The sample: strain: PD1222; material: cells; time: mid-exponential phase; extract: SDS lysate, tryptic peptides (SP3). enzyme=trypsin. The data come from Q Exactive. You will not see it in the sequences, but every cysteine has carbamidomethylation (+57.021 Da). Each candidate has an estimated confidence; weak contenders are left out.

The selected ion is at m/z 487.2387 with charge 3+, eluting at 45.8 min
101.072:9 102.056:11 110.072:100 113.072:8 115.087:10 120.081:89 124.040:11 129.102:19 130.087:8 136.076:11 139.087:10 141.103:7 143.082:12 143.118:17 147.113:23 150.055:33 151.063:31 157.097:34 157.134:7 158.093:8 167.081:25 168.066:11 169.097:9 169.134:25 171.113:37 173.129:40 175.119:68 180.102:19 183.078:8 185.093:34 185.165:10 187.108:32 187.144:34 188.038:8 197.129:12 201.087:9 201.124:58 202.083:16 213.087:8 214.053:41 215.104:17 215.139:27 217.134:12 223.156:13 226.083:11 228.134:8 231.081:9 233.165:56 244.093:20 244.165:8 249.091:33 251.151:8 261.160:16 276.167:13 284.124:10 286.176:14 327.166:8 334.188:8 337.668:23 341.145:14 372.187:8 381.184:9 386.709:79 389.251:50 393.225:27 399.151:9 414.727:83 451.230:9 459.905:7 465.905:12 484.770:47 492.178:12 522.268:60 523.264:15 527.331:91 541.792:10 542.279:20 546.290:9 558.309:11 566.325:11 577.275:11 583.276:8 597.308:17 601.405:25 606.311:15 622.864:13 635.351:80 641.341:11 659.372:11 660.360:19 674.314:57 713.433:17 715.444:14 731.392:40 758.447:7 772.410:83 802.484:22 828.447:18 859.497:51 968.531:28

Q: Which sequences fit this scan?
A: TM[+15.9949]ENPVHIEAFR
Reliability: 99%
Next best: none close

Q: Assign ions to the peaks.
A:
102.056	imm(E)
110.072	imm(H)
120.081	imm(F)
158.093	y1-NH3
175.119	y1
185.093	b2-CH4SO
231.081	b2-H2O
249.091	b2
334.188	internal PVH
341.145	internal ENP
386.709	y6^2
393.225	y3
451.230	internal HIEA
465.905	parent-CH4SO^3
484.770	y8^2
492.178	b4
522.268	y4
541.792	y9^2
597.308	y10-H2O^2
606.311	y10^2
635.351	y5
772.410	y6
968.531	y8

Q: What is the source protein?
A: TRAP dicarboxylate transporter, DctP subunit (Pden_4715, A1BB82), residues 165 to 176.

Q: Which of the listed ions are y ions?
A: y1, y3, y4, y5, y6, y8, y9 and y10.

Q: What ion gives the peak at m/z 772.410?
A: The identity of the m/z 772.410 peak is y6: the last 6 residues (HIEAFR), charge 1+.

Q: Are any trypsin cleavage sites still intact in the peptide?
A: Missed sites: 0.